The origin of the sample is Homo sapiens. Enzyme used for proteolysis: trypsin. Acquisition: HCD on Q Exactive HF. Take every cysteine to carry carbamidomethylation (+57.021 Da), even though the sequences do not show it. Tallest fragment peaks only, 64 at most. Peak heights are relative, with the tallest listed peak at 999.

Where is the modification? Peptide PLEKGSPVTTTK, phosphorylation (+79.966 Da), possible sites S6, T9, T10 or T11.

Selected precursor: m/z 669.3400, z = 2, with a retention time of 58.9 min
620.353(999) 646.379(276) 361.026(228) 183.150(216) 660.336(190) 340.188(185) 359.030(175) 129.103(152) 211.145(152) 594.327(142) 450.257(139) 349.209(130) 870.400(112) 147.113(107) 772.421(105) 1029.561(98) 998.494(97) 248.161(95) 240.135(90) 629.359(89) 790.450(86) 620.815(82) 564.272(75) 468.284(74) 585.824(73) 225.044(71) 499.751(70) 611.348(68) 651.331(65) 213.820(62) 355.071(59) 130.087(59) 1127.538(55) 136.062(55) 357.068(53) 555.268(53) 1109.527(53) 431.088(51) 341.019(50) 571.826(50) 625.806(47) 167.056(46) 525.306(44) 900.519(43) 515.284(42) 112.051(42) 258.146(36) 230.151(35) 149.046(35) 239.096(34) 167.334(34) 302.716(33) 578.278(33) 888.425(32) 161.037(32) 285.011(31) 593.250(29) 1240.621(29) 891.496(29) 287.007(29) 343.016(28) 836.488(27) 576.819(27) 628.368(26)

The modified residue is S6: PLEKGS[Phospho]PVTTTK. Ion(s) y4 at 450.257, y6 at 646.379 and b8 at 888.425: match for S6, no match for T9. When tested against y3 at 349.209, y4 at 450.257 and y6 at 646.379, the placement at S6 holds and the placement at T10 does not. S6, not T11, is consistent with y3 at 349.209, y4 at 450.257 and y6 at 646.379.

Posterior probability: 0.99
Peak labels:
129.10: y1-H2O
130.09: y1-NH3
147.11: y1
183.15: a2
211.15: b2
230.15: y2-H2O
240.14: int(EK-H2O)
248.16: y2
258.15: int(EK)
340.19: b3
349.21: y3
450.26: y4
468.28: b4
499.75: y9^2+
515.28: y10-H3PO4^2+
525.31: b5
555.27: y10-H2O^2+
564.27: y10^2+
571.83: y11-H3PO4^2+
594.33: b6-H3PO4
620.35: precursor-H3PO4^2+
620.82: y11^2+
628.37: y6-H2O
646.38: y6
660.34: precursor-H2O^2+
772.42: y8-H3PO4
790.45: b8-H3PO4
870.40: y8
888.43: b8
891.50: b9-H3PO4
900.52: y9-H3PO4
998.49: y9
1029.56: y10-H3PO4
1109.53: y10-H2O
1127.54: y10
1240.62: y11